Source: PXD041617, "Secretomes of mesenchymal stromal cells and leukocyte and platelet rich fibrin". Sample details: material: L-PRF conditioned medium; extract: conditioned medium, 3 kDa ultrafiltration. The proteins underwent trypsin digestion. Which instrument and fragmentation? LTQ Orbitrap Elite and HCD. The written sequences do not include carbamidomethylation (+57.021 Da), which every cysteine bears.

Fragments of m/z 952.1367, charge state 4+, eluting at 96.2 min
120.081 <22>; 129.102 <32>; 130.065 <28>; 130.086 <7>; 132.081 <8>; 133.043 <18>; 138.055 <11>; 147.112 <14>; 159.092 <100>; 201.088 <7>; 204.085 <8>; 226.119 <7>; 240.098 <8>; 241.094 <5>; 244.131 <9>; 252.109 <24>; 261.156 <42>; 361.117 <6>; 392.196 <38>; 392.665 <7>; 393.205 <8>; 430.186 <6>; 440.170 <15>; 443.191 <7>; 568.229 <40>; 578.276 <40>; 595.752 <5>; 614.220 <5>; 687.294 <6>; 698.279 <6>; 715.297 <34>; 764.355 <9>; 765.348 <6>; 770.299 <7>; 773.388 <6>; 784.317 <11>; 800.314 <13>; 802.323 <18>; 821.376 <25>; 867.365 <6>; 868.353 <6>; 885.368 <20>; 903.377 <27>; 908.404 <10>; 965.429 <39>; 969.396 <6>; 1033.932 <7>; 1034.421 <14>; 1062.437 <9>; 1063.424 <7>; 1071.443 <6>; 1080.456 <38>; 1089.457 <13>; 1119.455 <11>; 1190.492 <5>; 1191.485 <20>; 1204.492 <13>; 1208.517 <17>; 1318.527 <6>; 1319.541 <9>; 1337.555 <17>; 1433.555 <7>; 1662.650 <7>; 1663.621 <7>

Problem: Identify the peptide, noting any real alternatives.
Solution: HNGMQFSTWDNDNDKFEGNCAEQDGSGWWMNK - 99%

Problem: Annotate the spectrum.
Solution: 120.081 F immonium | 129.102 y1-18 | 130.086 y1-17 | 133.043 C(cam) immonium | 147.112 y1 | 159.092 W immonium | 201.088 int(AE) | 244.131 y2-17 | 252.109 b2 | 261.156 y2 | 361.117 int(CAE) | 392.196 y3 | 392.665 b7-18^2 | 430.186 int(GWW) | 440.170 b4 | 443.191 b8-18^2 | 568.229 b5 | 578.276 y4 | 595.752 y10-18^2 | 715.297 b6 | 764.355 y5 | 784.317 b7-18 | 802.323 b7 | 821.376 y6 | 885.368 b8-18 | 903.377 b8 | 908.404 y7 | 965.429 y8 | 969.396 b16^2 | 1062.437 b18^2 | 1063.424 y9-17 | 1071.443 b9-18 | 1080.456 y9 | 1089.457 b9 | 1119.455 b19^2 | 1191.485 y10-17 | 1204.492 b10 | 1208.517 y10 | 1318.527 b11 | 1319.541 y11-18 | 1337.555 y11 | 1433.555 b12

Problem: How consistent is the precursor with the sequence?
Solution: Compared with the calculated m/z (952.1336), the error amounts to +3.3 ppm.